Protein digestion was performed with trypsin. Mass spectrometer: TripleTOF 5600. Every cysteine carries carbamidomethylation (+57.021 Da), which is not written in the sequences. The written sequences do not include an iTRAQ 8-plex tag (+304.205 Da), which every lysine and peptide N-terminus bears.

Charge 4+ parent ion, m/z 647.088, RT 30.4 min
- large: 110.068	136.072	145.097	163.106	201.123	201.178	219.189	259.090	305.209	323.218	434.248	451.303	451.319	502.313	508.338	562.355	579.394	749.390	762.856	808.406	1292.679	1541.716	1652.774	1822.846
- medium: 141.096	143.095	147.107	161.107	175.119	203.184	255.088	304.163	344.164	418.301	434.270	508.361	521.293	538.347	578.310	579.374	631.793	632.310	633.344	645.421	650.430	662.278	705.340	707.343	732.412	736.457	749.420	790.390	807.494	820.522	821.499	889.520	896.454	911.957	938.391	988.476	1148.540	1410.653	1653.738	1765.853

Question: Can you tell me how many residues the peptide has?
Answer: Peptide length = 17 residues.

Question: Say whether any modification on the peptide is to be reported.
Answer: No, there is none to report.

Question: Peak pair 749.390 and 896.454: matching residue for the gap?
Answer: Measured gap 147.064 versus residue mass 147.068: a match to phenylalanine (F).

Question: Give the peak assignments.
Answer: y1 +K at 451.319 | y2 +Q at 579.374 | y5 +GLA at 820.522 | b1 +E at 434.248 | b2 +S at 521.293 | b4 +ID at 749.390 | b5 +F at 896.454 | b7 +HD at 1148.540 | b8^2 +N at 631.793 | b9^2 +F at 705.340 | b10^2 +D at 762.856 | b11 +Q at 1652.774 | b12 +I at 1765.853 | b13 +G at 1822.846 | y2-17 at 562.355

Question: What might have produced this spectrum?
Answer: ESIDFHDNFDQIGLAQK
Chance of being right: 99%

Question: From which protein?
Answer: Clathrin heavy chain (Ahy_B10g103140, A0A444X3L0), residues 1498 to 1514.

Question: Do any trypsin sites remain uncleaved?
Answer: No missed cleavages.

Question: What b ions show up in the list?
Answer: b1, b2, b4, b5, b7, b8, b9, b10, b11, b12 and b13.

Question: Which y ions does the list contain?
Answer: y1, y2 and y5.